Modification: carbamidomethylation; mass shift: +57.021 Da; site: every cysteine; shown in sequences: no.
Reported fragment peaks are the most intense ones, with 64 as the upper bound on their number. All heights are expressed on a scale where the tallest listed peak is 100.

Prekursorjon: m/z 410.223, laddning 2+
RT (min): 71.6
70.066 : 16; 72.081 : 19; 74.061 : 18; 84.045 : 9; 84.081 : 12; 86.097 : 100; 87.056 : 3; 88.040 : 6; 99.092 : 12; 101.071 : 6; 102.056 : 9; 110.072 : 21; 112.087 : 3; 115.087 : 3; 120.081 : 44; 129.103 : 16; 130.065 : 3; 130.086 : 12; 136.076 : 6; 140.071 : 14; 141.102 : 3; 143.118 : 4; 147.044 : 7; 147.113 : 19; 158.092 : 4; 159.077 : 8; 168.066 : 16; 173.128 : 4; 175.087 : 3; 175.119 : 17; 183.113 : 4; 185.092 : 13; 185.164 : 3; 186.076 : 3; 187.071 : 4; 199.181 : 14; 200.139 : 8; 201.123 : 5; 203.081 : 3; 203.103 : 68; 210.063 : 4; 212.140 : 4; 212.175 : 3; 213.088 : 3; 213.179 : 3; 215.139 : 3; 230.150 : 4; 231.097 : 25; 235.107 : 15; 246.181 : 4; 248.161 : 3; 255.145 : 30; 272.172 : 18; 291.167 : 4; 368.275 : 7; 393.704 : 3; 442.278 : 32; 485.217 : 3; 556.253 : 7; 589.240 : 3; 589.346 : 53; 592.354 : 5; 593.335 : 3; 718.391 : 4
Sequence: TEFGLPR
ID confidence: confident, 98%
Next best: none
Modified residues: none
Calculated monoisotopic mass: 818.4287 Da
Backbone bonds with an ion: 5 of 6
Protein match: Small ribosomal subunit protein uS15m (mrps-15, Q9NAP9)
Protein positions: 83-89
Organism: Caenorhabditis elegans
Measured neutral mass: 818.431 Da
Stretches of unproven order: G4-L5
Fragment ions:
imm. P	70.066
a1	74.061
imm. E-18	84.045
imm. L/I	86.097
imm. E	102.056
imm. R-17	112.087
imm. F	120.081
y1-17	158.092
y1	175.119
a2	203.103
b2-18	213.088
b2	231.097
y2-17	255.145
y2	272.172
y4	442.278
y5	589.346
y6	718.391

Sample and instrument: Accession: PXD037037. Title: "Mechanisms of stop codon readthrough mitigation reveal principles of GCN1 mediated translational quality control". Species in the dataset: Caenorhabditis elegans and Homo sapiens. Enzymatic digestion was performed using trypsin. Instrument: Q Exactive HF; fragmentation: HCD.